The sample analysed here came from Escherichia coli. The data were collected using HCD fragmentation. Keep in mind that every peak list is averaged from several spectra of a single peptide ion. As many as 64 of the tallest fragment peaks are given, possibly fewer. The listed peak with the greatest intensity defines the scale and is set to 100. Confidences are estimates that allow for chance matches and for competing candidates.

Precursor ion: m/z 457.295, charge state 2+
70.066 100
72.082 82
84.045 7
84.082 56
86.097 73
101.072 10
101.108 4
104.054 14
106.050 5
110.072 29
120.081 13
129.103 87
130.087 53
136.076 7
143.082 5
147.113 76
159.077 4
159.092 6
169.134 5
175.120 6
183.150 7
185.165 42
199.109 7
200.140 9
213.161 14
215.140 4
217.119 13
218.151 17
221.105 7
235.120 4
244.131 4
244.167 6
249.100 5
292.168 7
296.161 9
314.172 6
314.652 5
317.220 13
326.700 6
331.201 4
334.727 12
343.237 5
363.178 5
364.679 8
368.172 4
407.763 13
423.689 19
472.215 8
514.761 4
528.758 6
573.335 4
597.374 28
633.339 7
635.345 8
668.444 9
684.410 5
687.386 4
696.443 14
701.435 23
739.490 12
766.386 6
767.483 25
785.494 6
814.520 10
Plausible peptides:
1. VLLRDVAK: 99%
PTMs: none
Chemical formula: C41H76N12O11
Monoisotopic mass: 912.5757 Da
Source protein: Multidrug efflux pump subunit AcrB (acrB, P31224)
Protein's organism: Escherichia coli
Peak labels:
70.066 100 ?
72.082 82 immonium V
84.045 7 ?
84.082 56 immonium K-17
86.097 73 immonium L/I
101.072 10 ?
101.108 4 immonium K
104.054 14 ?
106.050 5 ?
110.072 29 ?
120.081 13 ?
129.103 87 y1-18
130.087 53 y1-17
136.076 7 ?
143.082 5 ?
147.113 76 y1
159.077 4 ?
159.092 6 ?
169.134 5 ?
175.120 6 ?
183.150 7 ?
185.165 42 a2
199.109 7 ?
200.140 9 y2-18
213.161 14 b2
215.140 4 ?
217.119 13 ?
218.151 17 y2
221.105 7 ?
235.120 4 ?
244.131 4 ?
244.167 6 ?
249.100 5 ?
292.168 7 ?
296.161 9 ?
314.172 6 ?
314.652 5 ?
317.220 13 y3
326.700 6 ?
331.201 4 ?
334.727 12 ?
343.237 5 ?
363.178 5 ?
364.679 8 ?
368.172 4 ?
407.763 13 y7^2
423.689 19 ?
472.215 8 ?
514.761 4 ?
528.758 6 ?
573.335 4 ?
597.374 28 b5
633.339 7 ?
635.345 8 ?
668.444 9 a6
684.410 5 y6-17
687.386 4 ?
696.443 14 b6
701.435 23 y6
739.490 12 a7
766.386 6 ?
767.483 25 b7
785.494 6 ?
814.520 10 y7